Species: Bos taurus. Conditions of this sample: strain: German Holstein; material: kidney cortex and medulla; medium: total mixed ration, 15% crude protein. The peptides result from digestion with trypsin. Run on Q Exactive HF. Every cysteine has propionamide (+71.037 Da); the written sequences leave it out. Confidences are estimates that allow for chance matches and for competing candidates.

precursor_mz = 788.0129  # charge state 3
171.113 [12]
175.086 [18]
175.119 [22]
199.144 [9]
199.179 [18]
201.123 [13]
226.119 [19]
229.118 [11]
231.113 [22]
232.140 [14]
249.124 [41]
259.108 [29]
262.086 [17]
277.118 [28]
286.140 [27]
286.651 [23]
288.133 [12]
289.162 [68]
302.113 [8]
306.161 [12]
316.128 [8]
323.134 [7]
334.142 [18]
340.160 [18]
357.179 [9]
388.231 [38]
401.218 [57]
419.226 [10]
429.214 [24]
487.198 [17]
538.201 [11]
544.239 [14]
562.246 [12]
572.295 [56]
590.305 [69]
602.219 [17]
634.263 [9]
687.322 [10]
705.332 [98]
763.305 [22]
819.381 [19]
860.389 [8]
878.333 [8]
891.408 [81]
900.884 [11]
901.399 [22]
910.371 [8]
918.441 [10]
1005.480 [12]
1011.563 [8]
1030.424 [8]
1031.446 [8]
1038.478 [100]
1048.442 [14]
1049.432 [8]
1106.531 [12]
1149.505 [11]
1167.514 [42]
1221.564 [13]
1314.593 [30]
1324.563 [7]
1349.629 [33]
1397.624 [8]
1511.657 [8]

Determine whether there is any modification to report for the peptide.
Yes, the peptide has oxidation on M9 and oxidation on W15.

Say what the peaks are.
175.119 is y1 +R, 232.140 is y2 +G, 289.162 is y3 +G, 388.231 is y4 +V, 590.305 is y5 +W[Oxidation], 705.332 is y6 +D, 891.408 is y7 +W, 1038.478 is y8 +F, 1167.514 is y9 +E, 1314.593 is y10 +F, 900.884 is y14++, 277.118 is b2 +EF, 334.142 is b3 +G, 562.246 is b5 +ID, 901.399 is b8 +PQN, 1048.442 is b9 +M[Oxidation], 1324.563 is b11 +FE, 687.322 is y6-H2O, 1149.505 is y9-H2O, 1397.624 is y11-CH4SO, 259.108 is b2-H2O, 316.128 is b3-H2O, 429.214 is b4-H2O, 544.239 is b5-H2O, 1030.424 is b9-H2O, 249.124 is a2, 171.113 is internal-GI, 201.123 is internal-ID-CO, 226.119 is internal-PQ, 229.118 is internal-ID, 262.086 is internal-NM[Oxidation], 286.140 is internal-GID, 302.113 is internal-WD, 340.160 is internal-PQN, 487.198 is internal-PQNM[Oxidation], 634.263 is internal-PQNM[Oxidation]F, 763.305 is internal-PQNM[Oxidation]FE

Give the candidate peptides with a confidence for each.
EFGIDPQNM[Oxidation]FEFWDW[Oxidation]VGGR [90%]

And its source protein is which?
Glucose-6-phosphate isomerase (GPI, Q3ZBD7), residues 255 to 273.

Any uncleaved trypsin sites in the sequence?
Missed cleavages: none.

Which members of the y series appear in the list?
y1, y2, y3, y4, y5, y6, y7, y8, y9, y10 and y14.

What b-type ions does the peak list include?
b2, b3, b5, b8, b9 and b11.